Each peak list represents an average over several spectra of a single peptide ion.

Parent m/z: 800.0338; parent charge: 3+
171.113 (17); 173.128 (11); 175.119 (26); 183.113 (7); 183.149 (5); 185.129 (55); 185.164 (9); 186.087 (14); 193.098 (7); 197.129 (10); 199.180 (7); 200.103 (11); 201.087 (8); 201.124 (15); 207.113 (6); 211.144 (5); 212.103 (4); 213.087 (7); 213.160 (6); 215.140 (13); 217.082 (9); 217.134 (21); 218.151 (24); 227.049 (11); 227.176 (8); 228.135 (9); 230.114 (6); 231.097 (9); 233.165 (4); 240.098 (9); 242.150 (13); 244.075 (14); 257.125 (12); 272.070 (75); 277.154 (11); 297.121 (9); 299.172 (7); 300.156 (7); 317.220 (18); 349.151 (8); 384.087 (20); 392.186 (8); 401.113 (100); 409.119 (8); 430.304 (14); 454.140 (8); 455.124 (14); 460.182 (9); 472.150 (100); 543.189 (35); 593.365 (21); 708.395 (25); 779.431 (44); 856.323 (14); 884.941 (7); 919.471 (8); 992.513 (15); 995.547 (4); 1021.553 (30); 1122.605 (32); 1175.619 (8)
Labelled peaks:
  218.151 y2
  317.220 y3
  430.304 y4
  593.365 y5
  708.395 y6
  779.431 y7
  1021.553 y9
  1122.605 y10
  272.070 b2
  401.113 b3
  472.150 b4
  543.189 b5
  856.323 b8
  201.124 y2-17
  384.087 b3-17
  454.140 b4-18
  455.124 b4-17
  244.075 a2
  171.113 int. VA
  185.129 int. LA
  185.164 int. LV-28
  186.087 int. QG
  200.103 int. AQ
  201.087 int. EA
  213.087 int. TE-18
  213.160 int. LV
  231.097 int. TE
  257.125 int. QQ
  277.154 int. YL
  300.156 int. LAD
  349.151 int. QGY
  392.186 int. DYL
Hits:
1) C[Pyro-carbamidomethyl]QEAAQQGYAN[Deamidated]ATELADYLVAK (99%)
Modifications: cyclised carbamidomethylation on C1 and deamidation on N11 | Intensity explained: 75% | Bonds covered: 13 of 21 | Taxon: Escherichia coli

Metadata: Sample from Escherichia coli. The peptide ions were fragmented by HCD.